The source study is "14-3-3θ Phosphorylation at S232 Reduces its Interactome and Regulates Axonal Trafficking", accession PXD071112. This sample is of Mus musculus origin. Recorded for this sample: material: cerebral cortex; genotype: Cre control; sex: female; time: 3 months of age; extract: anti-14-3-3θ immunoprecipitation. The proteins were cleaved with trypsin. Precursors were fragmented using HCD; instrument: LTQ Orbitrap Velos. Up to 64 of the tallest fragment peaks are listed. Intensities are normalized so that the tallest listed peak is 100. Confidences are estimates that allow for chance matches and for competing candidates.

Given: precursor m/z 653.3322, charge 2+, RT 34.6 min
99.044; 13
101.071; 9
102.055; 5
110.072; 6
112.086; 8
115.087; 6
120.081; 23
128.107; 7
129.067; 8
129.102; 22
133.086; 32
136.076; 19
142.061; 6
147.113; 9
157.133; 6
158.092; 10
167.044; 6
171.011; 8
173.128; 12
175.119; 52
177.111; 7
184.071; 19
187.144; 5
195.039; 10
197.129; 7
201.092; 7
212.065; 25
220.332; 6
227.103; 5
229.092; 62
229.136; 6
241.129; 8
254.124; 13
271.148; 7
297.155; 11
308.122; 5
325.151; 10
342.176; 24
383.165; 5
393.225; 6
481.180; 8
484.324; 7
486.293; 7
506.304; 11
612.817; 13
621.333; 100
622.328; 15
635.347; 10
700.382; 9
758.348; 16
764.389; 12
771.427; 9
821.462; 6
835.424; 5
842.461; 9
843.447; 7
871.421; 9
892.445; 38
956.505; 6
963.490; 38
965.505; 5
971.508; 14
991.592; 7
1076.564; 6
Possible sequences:
1. NREAASELLM(+15.99)R - probable
Modified residues: oxidation on M10
Theoretical neutral mass: 1304.6507 Da
Mass error: -0.6 ppm
Matched intensity: 31%
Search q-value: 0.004
Protein: Spectrin beta chain, non-erythrocytic 1 (Sptbn1, Q62261)
Order not shown by the fragments: N1-R2, E3-A4, S6-E7, L9-M10
Peak annotations: y1 +R = 175.119 | y6 = 764.389 | y7 +A = 835.424 | b2 +NR = 271.148 | b7 = 758.348 | b8 +L = 871.421 | y1-NH3 = 158.092 | y7-CH4SO = 771.427 | y8-CH4SO = 842.461 | y9-CH4SO = 971.508 | b2-NH3 = 254.124 | b3-NH3 = 383.165 | p-CH4SO²⁺ = 621.333 | immonium E = 102.055 | immonium R-NH3 = 112.086
Apparently also in the isolation window: NNLAGAEELFAR (2+), giving b2 = 229.092 | b3 = 342.176 | y4 = 506.304 | y5 = 635.347 | y8 = 892.445 | y10 = 1076.564